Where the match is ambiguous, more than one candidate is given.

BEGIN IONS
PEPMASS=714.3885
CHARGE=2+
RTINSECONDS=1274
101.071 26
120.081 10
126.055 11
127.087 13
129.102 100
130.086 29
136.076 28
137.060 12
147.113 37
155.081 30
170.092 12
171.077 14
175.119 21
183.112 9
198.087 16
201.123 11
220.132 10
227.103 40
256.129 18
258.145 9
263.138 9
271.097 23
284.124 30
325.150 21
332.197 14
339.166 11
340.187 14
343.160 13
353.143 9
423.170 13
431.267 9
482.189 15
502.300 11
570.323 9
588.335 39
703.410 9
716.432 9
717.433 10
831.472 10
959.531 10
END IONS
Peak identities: {"147.113": "y1+", "332.197": "y3+", "431.267": "y4+", "502.300": "y5+", "129.102": "y1-H2O+", "130.086": "y1-NH3+", "258.145": "y2-NH3+", "101.071": "imm Q", "136.076": "imm Y"}
What it could be:
  KLYC[Carbamidomethyl]VYVAVGQK - fairly high
Precursor mass error: -1.3 ppm
Matched intensity: 35%
Bond coverage: 4 of 11
Protein's organism: Saccharomyces cerevisiae

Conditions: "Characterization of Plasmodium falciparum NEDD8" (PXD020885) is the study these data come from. Organism: Saccharomyces cerevisiae. Experimental condition: strain: BY4741; material: anti-HA immunoprecipitate of cell lysate; genotype: rub1 deletion expressing HA-tagged P. falciparum NEDD8; treatment: anti-HA immunoprecipitation; medium: YPD; extract: in-gel tryptic digest. Proteins were proteolysed with trypsin. Setup: Q Exactive HF, HCD.